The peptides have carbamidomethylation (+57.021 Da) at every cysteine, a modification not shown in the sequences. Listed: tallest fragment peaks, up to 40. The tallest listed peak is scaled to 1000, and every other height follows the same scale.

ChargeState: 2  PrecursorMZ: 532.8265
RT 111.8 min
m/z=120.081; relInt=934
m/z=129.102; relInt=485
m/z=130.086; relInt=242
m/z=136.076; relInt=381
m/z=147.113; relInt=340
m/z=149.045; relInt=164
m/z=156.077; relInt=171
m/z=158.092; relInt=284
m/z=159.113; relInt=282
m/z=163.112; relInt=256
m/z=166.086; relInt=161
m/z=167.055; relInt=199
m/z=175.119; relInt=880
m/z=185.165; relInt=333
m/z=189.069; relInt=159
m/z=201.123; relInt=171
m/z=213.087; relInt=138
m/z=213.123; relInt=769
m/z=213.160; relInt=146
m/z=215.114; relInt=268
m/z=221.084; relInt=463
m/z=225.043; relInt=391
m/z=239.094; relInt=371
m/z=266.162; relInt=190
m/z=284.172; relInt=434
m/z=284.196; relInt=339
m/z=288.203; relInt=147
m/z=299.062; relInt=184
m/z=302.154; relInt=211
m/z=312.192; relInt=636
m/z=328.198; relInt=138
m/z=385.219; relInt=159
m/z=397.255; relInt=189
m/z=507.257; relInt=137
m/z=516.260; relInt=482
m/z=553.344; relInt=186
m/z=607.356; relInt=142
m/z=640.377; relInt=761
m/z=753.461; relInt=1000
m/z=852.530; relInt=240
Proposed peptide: [+42.0106]-GLVLSGVLHK
ID confidence: strong, 85%
Modifications: acetylation on the N-terminus
Elemental formula: C49H85N13O13
Calculated monoisotopic mass: 1063.6390 Da
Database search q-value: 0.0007
From protein: Serpin B3 (SERPINB3, P29508)
Protein positions: 322-331
Species: Homo sapiens
Measured neutral mass: 1063.638 Da
Annotation: y1 (147.113), y2 (284.172), y3 (397.255), y5 (553.344), y6 (640.377), y7 (753.461), y8 (852.530), b2 (213.123), b3 (312.192), y1-18 (129.102), y1-17 (130.086), y2-18 (266.162), a3 (284.196)

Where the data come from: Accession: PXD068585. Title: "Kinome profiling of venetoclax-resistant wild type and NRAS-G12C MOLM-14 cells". Organism of origin: Homo sapiens. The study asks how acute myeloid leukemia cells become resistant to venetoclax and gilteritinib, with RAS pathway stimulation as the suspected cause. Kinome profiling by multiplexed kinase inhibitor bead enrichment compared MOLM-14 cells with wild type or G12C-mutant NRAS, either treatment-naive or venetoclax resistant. Recorded for this sample: strain: MOLM-14; material: cells; genotype: NRAS G12C; extract: multiplexed kinase inhibitor bead enrichment. Cleaved with trypsin. Instrument: Q Exactive HF (fragmentation by HCD).